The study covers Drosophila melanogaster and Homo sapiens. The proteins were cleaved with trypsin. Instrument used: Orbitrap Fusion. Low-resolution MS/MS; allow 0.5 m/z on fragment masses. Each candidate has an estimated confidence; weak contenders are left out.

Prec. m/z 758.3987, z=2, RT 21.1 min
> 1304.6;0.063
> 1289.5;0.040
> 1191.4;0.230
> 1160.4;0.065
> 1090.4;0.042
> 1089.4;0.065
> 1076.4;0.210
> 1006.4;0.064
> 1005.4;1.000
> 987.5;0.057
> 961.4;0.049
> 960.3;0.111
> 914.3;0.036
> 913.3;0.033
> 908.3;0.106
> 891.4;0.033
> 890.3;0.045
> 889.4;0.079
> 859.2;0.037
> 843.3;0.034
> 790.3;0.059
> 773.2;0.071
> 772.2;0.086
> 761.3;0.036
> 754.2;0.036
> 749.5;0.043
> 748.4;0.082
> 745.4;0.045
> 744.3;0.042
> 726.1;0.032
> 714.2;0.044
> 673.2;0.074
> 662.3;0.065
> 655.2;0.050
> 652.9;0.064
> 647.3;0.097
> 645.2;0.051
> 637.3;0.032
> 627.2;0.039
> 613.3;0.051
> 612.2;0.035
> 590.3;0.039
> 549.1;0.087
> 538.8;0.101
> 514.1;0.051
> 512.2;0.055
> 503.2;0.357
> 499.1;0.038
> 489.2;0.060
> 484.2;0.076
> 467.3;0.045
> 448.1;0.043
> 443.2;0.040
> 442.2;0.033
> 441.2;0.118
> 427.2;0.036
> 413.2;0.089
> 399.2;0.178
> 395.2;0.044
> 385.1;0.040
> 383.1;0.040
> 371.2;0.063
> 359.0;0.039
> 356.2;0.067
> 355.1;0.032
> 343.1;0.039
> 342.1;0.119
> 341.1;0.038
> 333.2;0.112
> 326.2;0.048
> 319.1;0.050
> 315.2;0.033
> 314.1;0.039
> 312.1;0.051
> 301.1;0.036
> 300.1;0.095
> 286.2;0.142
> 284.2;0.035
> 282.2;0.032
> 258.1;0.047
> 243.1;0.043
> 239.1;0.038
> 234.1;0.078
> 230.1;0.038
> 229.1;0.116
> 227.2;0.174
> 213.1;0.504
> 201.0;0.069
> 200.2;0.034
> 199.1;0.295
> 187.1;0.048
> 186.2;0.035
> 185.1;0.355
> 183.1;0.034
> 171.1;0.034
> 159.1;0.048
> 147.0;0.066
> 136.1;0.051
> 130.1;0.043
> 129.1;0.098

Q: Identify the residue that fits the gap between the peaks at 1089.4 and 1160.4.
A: The gap is 71.0, which matches alanine (A), residue mass 71.0.

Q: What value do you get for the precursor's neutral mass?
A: The expression (m/z − 1.00728) × 2 evaluates to 1514.783 Da.

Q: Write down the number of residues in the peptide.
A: Residues: 14.

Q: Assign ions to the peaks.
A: 147.0 = y1+ +K, 319.1 = y3+ +DG, 448.1 = y4+ +E, 549.1 = y5+ +T, 662.3 = y6+ +I, 790.3 = y7+ +Q, 889.4 = y8+ +V, 960.3 = y9+ +A, 1089.4 = y10+ +E, 1160.4 = y11+ +A, 1289.5 = y12+ +E, 227.2 = b2+ +II, 356.2 = b3+ +E, 427.2 = b4+ +A, 627.2 = b6+ +EA, 129.1 = y1-H2O+, 187.1 = y2-NH3+, 772.2 = y7-H2O+, 199.1 = a2+, 399.2 = a4+, 890.3 = y8+ iso1, 961.4 = y9+ iso1, 1090.4 = y10+ iso1

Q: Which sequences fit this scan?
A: IIEAEAVQITEDGK (confident)

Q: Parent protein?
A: Activator 1 subunit 5 (RfC3, Q9VKW3, Drosophila melanogaster), residues 180 to 193.

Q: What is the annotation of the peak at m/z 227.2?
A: m/z 227.2 is b2+: the first 2 residues (II), charge 1+.